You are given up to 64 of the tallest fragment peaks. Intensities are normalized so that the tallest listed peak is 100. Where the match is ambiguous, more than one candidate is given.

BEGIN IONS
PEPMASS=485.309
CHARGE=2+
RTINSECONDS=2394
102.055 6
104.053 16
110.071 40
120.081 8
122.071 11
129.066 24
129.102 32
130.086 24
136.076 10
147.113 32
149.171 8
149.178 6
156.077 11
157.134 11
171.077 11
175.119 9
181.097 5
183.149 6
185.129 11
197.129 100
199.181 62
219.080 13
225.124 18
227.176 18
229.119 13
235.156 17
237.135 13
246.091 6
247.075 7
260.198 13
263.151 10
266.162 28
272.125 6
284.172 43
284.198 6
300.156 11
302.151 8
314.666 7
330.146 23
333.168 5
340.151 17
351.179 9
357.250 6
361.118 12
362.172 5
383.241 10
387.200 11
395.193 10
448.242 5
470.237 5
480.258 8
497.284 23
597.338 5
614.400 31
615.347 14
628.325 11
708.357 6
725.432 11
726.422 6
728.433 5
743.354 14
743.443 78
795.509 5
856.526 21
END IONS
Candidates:
* LIETRPIK [near certain]
Calculated mass: 968.6019 Da
Bonds covered: 6 of 7
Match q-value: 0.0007
From protein: Anthranilate synthase component 1 (pabB, D5RFM2)
Observed mass: 968.603 Da
Peak assignments:
102.055 → Imm-E
129.102 → y1-H2O
130.086 → y1-NH3
147.113 → y1
199.181 → a2
227.176 → b2
260.198 → y2
357.250 → y3
387.200 → internal ETR
614.400 → y5
725.432 → y6-H2O
726.422 → y6-NH3
743.443 → y6
856.526 → y7

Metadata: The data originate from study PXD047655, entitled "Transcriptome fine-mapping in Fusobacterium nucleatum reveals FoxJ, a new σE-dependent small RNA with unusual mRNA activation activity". The sample is from Fusobacterium nucleatum subsp. nucleatum ATCC 23726. Sample conditions: strain: ATCC 23726; material: cells; genome: NZ_CP028109.1. Digestion was done with trypsin. Instrument: Orbitrap Fusion (fragmentation by HCD).